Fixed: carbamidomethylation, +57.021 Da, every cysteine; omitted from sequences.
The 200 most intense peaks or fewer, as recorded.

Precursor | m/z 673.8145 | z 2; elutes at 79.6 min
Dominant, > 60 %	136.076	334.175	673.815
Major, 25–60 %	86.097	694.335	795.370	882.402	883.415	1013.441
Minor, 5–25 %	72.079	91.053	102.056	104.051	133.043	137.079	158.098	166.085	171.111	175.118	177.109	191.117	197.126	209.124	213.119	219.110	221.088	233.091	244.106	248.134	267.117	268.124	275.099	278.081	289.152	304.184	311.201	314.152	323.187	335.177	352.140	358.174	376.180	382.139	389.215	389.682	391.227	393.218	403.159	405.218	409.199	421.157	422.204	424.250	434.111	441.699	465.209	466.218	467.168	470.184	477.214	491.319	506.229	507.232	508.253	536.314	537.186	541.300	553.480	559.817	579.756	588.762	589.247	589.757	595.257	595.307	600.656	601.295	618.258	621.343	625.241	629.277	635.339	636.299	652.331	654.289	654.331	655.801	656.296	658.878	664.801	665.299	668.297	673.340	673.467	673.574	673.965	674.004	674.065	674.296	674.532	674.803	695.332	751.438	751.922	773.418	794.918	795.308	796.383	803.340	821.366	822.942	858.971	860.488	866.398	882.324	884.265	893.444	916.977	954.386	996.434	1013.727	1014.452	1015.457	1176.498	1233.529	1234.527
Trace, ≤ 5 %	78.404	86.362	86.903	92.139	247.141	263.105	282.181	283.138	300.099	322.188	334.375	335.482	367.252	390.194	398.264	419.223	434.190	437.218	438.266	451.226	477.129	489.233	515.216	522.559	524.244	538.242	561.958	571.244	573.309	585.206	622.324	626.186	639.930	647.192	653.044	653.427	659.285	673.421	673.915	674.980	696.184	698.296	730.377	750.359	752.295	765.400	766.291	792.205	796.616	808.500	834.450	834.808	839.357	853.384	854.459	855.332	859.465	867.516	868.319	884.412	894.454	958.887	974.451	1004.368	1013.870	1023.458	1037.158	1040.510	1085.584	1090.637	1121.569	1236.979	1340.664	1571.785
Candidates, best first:
#1 LGYMSTWDAFR [confident]
Modifications: none
Calculated mass: 1345.6125 Da
Share of listed intensity explained: 37%
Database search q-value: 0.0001
Protein's organism: Haloferax mediterranei
Observed mass: 1345.614 Da
Residues the ladder does not order: none
Peak annotations: 86.10 imm. L/I, 104.05 imm. M, 136.08 imm. Y, 137.08 imm. Y+i, 171.11 b2, 175.12 y1, 191.12 int. AF-CO, 219.11 int. AF, 322.19 y2, 334.18 b3, 335.18 b3+i, 382.14 int. YMS, 389.68 y6-NH3(2+), 393.22 y3, 403.16 int. TWD, 437.22 a4, 441.70 y7(2+), 465.21 b4, 507.23 y8(2+), 508.25 y4, 579.76 y9-H2O(2+), 588.76 y9(2+), 664.80 p-H2O(2+), 665.30 p-H2O(2+)+i, 694.34 y5, 695.33 y5+i, 795.37 y6, 821.37 b7-H2O, 839.36 b7, 882.40 y7, 954.39 b8, 996.43 y8-NH3, 1013.44 y8, 1014.45 y8+i, 1015.46 y8+2i, 1176.50 y9, 1233.53 y10, 1234.53 y10+i

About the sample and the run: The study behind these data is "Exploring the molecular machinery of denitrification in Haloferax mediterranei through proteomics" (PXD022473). Sample origin: Haloferax mediterranei ATCC 33500. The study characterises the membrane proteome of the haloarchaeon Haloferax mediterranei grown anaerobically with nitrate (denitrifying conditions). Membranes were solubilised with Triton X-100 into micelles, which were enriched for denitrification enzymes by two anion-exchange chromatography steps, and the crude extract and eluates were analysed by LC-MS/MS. Conditions of this sample: strain: R-4 (ATCC 33500); material: membrane fraction (detergent micelles); genotype: wild type; treatment: anaerobic with 50 mM nitrate (denitrifying); time: 6 days anaerobic incubation; medium: 20% salt water with 0.5% yeast extract; extract: Triton X-100 solubilised membrane proteins; method: reversed-phase peptide LC, positive ESI QTOF, Auto MS/MS. Digest: trypsin. Fragmented using CID.